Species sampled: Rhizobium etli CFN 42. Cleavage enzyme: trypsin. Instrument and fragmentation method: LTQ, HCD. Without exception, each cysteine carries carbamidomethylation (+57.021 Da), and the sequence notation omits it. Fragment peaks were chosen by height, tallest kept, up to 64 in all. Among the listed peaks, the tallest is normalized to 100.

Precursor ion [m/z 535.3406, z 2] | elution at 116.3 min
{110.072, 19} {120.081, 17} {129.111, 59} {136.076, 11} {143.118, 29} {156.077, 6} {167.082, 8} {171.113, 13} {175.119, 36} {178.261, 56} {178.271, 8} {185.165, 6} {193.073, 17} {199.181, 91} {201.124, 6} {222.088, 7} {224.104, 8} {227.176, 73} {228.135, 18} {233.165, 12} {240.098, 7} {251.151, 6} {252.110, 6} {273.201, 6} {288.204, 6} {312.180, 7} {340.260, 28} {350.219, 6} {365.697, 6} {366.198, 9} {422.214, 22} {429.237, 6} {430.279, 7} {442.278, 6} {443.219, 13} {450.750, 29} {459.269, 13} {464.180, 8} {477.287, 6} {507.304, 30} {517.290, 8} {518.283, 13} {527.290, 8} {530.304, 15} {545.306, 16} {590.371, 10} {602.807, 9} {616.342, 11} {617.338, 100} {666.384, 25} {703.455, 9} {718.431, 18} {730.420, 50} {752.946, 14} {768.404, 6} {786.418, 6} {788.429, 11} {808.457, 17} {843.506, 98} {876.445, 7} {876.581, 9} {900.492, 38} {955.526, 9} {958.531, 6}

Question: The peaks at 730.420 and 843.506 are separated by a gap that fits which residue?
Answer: Peak-to-peak difference 113.086; matches leucine or isoleucine (L/I), residue mass 113.084.

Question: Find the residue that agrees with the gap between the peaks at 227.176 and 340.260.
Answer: Observed difference: 113.084. Matching residue: leucine or isoleucine (L/I). Residue mass: 113.084.

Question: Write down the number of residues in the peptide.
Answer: Its length is 10 residues.

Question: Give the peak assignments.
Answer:
- 175.119: y1 +R
- 288.204: y2 +I
- 459.269: y4 +GN
- 530.304: y5 +A
- 617.338: y6 +S
- 730.420: y7 +I
- 843.506: y8 +L
- 227.176: b2 +LI
- 340.260: b3 +L
- 199.181: a2
- 201.124: internal-IS
- 228.135: internal-NI

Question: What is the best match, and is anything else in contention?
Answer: LILISAGNIR
Estimated confidence: 99%

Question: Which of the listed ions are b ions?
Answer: b2 and b3.

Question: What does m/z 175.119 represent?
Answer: m/z 175.119 represents y1, namely the last residue (R), charge 1+.